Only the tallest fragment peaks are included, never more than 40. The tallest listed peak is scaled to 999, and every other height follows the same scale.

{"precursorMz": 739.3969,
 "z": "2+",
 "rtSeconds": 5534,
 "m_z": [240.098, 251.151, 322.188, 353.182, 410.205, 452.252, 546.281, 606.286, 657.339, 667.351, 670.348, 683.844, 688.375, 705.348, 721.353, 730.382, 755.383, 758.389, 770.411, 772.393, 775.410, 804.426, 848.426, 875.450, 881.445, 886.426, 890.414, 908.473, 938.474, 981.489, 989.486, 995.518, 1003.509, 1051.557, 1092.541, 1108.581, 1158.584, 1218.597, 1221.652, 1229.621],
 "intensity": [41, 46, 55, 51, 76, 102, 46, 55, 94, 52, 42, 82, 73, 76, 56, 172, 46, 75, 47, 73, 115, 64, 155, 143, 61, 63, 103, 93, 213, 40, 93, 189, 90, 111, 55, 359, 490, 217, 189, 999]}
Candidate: QQLGLYSHVTFGK, 99%
Elemental formula: C68H104N18O19
Monoisotopic mass: 1476.7725 Da
Precursor mass error: +4.6 ppm
Share of listed intensity explained: 34%
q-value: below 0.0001
Observed mass: 1476.779 Da
Order taken from the database: H8-V9, T10-K13
Marked peaks: {"y4": 452.252, "y6": 688.375, "y7": 775.410, "y8": 938.474, "y9": 1051.557, "y10": 1108.581, "y11": 1221.652, "y7-NH3": 758.389, "y10-NH3²⁺": 546.281, "b2-NH3": 240.098, "b3-NH3": 353.182, "b4-NH3": 410.205, "b7-H2O": 772.393, "b12-H2O²⁺": 657.339, "parent-H2O²⁺": 730.382}
Likely interfering peptide: IHAYSQLLESYR [z=2] - b2 251.151, b3 322.188, y8 995.518, y9 1158.584, y10 1229.621

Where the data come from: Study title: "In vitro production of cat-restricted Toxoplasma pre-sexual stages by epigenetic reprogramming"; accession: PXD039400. Species listed for the study: Homo sapiens and Toxoplasma gondii RH. Sample details: strain: RH AP2XII-1 mAID / AP2XI-2 mAID; material: infected human foreskin fibroblast cells; genotype: AP2XII-1 and AP2XI-2 conditional double knockdown (auxin-inducible degron); treatment: indole-3-acetic acid (AP2 depletion); time: 48 h; medium: DMEM with 10% fetal bovine serum. Protease for the digest: trypsin. Source instrument: Q Exactive HF.